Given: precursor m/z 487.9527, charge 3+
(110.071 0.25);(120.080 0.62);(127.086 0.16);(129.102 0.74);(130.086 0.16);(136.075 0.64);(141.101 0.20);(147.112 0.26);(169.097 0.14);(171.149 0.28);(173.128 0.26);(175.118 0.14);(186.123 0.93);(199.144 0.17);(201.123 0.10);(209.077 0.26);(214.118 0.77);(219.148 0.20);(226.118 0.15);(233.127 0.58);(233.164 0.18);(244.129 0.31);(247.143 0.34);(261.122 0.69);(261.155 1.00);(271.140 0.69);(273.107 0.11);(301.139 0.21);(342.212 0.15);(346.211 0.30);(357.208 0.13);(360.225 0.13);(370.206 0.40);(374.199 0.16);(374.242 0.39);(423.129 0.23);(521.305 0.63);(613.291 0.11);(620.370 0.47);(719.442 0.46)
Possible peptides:
* NVGVPYIVVFLNK [very high]
PTMs: none
Molecular formula: C71H112N16O17
Calculated monoisotopic mass: 1460.8391 Da
Error: -2.0 ppm
Explained intensity: 82%
Bond coverage: 9 of 12
Residues the ladder does not order: N1-V2, P5-I7
Fragment matches:
120.080,imm. F
129.102,y1-H2O+
130.086,y1-NH3+
136.075,imm. Y
147.112,y1+
171.149,int(VV-CO)
186.123,a2+
199.144,int(VV)
214.118,b2+
219.148,int(VF-CO)
233.127,int(PY-CO)
244.129,y2-NH3+
247.143,int(VF)
261.122,int(PY)
261.155,y2+
271.140,b3+
342.212,a4+
346.211,int(VVF)
357.208,y3-NH3+
360.225,y6++
370.206,b4+
374.242,y3+
521.305,y4+
613.291,b6-NH3+
620.370,y5+
719.442,y6+

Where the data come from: The protease here was trypsin. Instrument | Q Exactive. Where isotope peaks gave a fragment's charge, it was converted to its singly charged m/z.